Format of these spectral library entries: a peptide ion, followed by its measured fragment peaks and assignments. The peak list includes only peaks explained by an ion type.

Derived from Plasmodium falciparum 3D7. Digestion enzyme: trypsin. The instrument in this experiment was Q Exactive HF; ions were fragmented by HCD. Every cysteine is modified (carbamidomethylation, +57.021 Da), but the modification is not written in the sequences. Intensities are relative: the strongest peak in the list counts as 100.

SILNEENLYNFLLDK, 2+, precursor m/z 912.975
129.102; 9.8 <y_1-H2O>
130.086; 6.6 <y_1-NH3>
136.076; 8.3 <Imm-Y>
147.113; 11.6 <y_1>
173.128; 100.0 <a_2>
183.113; 10.7 <b_2-H2O>
199.180; 4.6 <internal-IL-CO>
200.140; 6.5 <internal-LN-CO>
201.123; 50.7 <b_2>
216.097; 4.2 <internal-NE-CO>
226.083; 7.0 <internal-NE-H2O>
227.175; 3.5 <internal-IL>
228.134; 20.9 <internal-LN>
233.165; 3.4 <internal-FL-CO>
244.093; 18.1 <internal-NE>
244.129; 3.1 <y_2-H2O>
261.160; 5.2 <internal-FL>
262.142; 24.5 <y_2>
278.113; 11.9 <internal-YN>
296.197; 5.9 <b_3-H2O>
314.206; 7.0 <b_3>
339.166; 3.7 <internal-LNE-H2O>
355.125; 8.1 <internal-NEE-H2O>
357.175; 10.6 <internal-LNE>
373.135; 10.4 <internal-NEE>
375.225; 21.9 <y_3>
391.199; 6.0 <internal-NLY>
425.182; 13.5 <internal-YNF>
488.307; 18.2 <y_4>
539.273; 3.1 <b_5-H2O>
557.293; 3.6 <b_5>
635.379; 14.9 <y_5>
669.309; 2.9 <b_6-NH3>
732.398; 3.5 <y_6-NH3>
749.422; 19.1 <y_6>
895.459; 3.0 <b_8-H2O>
1025.572; 5.9 <y_8>
1139.612; 9.3 <y_9>
1268.650; 7.4 <y_10>
1397.692; 3.3 <y_11>
1511.749; 3.0 <y_12>
Posterior probability: 99%